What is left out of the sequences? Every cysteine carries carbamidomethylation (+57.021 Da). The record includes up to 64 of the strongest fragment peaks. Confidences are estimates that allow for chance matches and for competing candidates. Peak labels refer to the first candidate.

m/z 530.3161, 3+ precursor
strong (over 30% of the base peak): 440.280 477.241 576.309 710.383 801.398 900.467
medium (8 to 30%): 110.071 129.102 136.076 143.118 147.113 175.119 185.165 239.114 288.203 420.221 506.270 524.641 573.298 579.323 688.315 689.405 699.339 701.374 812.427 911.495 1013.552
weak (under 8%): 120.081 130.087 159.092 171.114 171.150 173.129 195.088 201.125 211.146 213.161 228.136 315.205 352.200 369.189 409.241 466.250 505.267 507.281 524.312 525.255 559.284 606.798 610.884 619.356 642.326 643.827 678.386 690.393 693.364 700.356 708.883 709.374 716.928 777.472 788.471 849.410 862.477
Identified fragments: -
Assignment: not identified

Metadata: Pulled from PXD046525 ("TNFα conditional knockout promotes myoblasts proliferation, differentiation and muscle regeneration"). Sampled organism(s): Mus musculus. Sample conditions: material: primary myoblasts; genotype: floxed control (Tnf flox); time: 2 days differentiation; extract: cytoplasmic protein fraction. Proteins were digested with trypsin. Spectra were recorded on Orbitrap Exploris 480 using HCD fragmentation.